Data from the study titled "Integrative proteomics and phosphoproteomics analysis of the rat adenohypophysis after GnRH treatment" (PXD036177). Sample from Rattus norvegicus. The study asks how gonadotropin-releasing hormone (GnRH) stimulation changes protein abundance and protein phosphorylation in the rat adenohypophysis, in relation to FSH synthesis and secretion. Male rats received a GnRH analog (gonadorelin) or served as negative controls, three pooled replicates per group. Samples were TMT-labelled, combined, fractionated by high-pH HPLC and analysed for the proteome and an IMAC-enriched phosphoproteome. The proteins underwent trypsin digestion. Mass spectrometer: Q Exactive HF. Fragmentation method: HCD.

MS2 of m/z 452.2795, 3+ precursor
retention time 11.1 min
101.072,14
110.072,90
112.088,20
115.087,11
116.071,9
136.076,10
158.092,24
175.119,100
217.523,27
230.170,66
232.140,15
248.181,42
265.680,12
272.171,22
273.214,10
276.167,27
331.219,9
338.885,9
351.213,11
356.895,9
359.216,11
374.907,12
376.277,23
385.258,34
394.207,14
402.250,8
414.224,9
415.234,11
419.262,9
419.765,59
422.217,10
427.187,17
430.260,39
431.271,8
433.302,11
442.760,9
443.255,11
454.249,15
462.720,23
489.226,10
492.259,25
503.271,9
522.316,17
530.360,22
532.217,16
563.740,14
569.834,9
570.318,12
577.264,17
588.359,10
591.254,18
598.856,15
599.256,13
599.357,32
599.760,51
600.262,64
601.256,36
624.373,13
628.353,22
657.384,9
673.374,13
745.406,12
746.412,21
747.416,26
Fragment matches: 112.09 -> Imm-R-NH3 | 230.17 -> cleaved tag | 265.68 -> y3²⁺ | 376.28 -> y1 | 433.30 -> y2 | 530.36 -> y3 | 624.37 -> b4-NH3
What it could be: {"(tmt)-SRPAPSPGK(tmt)": "90%"}
Modified residues: a TMT 6/10/11-plex tag on the N-terminus and a TMT 6/10/11-plex tag on K9 | Precursor mass error: +2.4 ppm | Bond coverage: 3 of 8 | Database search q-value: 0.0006 | Neutral mass: 1353.817 Da